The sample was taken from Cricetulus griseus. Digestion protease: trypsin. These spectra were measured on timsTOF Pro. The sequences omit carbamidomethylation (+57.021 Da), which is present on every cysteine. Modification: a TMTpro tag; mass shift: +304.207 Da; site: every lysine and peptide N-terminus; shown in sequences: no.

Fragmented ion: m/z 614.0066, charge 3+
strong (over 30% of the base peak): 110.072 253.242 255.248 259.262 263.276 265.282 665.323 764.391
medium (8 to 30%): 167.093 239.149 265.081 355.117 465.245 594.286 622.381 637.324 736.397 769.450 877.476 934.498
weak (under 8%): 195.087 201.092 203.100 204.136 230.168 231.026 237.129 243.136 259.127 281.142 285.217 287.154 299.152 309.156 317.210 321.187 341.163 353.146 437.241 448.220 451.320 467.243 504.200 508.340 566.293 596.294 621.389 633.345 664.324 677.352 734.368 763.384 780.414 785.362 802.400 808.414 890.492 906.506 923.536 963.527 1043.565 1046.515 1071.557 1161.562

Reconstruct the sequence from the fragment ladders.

The precursor ion (m/z 614.0066, charge 3+) has a neutral mass of 1838.998 Da.

y ladder (C-terminus first), start = water + proton (19.018):
y1 451.320: +432.302 = K(+304.21)
y2 508.340: +57.020 = G
y3 622.381: +114.041 = N
y4 769.450: +147.069 = F
y5 906.506: +137.056 = H
y6 963.527: +57.021 = G
Delta (MH+ - last y): 876.48 = a gap that this step does not resolve

From the N-terminus, the b series, with one proton (1.007) as its origin:
b1 465.245: +464.238 = C(+57.02) with the terminal +304.21
b2 594.286: +129.041 = E
b3 665.323: +71.037 = A
b4 764.391: +99.068 = V
b5 877.476: +113.085 = L/I
b6 934.498: +57.022 = G
b7 1071.557: +137.059 = H

The match is CEAVIGHFNGK (calculated mass 1838.996 Da). The steps do not tell L from I, so the letters chosen there are not shown by the ladders.

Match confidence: very high, 99%
Annotated peaks: immonium H = 110.072, y1 = 451.320, b1 = 465.245, y2 = 508.340, a2 = 566.293, b2 = 594.286, y3 = 622.381, a3 = 637.324, b3 = 665.323, a4 = 736.397, b4 = 764.391, y4 = 769.450, b5 = 877.476, y5 = 906.506, b6 = 934.498, y6 = 963.527, a7 = 1043.565, b7 = 1071.557